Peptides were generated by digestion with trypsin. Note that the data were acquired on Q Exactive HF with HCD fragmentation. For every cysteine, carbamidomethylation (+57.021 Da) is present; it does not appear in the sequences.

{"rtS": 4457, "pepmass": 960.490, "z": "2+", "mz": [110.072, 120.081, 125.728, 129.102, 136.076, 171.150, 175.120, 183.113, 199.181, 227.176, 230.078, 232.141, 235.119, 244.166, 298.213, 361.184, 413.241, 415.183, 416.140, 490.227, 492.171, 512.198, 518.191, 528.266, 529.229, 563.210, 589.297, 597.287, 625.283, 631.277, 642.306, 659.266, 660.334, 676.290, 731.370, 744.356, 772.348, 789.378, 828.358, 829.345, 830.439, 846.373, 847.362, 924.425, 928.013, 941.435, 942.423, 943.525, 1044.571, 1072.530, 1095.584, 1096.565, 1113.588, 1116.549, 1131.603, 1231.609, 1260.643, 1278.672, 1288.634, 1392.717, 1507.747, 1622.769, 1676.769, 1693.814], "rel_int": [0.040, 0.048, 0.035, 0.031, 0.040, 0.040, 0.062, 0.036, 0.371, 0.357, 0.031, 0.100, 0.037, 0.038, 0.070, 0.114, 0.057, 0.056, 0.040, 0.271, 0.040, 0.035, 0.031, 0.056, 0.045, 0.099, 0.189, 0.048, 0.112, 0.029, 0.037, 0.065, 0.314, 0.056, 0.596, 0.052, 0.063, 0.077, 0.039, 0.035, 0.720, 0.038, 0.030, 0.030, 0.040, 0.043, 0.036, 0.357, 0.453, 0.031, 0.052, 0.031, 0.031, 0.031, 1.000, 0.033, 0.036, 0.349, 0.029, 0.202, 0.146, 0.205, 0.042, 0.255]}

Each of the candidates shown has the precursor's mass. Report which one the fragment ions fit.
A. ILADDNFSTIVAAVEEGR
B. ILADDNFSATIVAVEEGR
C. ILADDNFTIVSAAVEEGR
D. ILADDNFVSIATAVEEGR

Option A. How many b and y ions match? 23 for A, 20 for B, 20 for C and 19 for D.

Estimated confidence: firm, 99%
Peak annotations:
- immonium F, 120.081
- y1, 175.120
- a2, 199.181
- b2, 227.176
- int DN, 230.078
- y2, 232.141
- b3, 298.213
- y3, 361.184
- b4, 413.241
- int LADD, 415.183
- int ADDN, 416.140
- y4, 490.227
- int DDNF, 492.171
- b5, 528.266
- y5, 589.297
- b6-NH3, 625.283
- b6, 642.306
- y6, 660.334
- y7, 731.370
- b7-NH3, 772.348
- b7, 789.378
- y8, 830.439
- y9, 943.525
- y10, 1044.571
- b10-H2O, 1072.530
- y11-H2O, 1113.588
- y11, 1131.603
- b12, 1260.643
- y12, 1278.672
- y13, 1392.717
- y14, 1507.747
- y15, 1622.769
- y16-NH3, 1676.769
- y16, 1693.814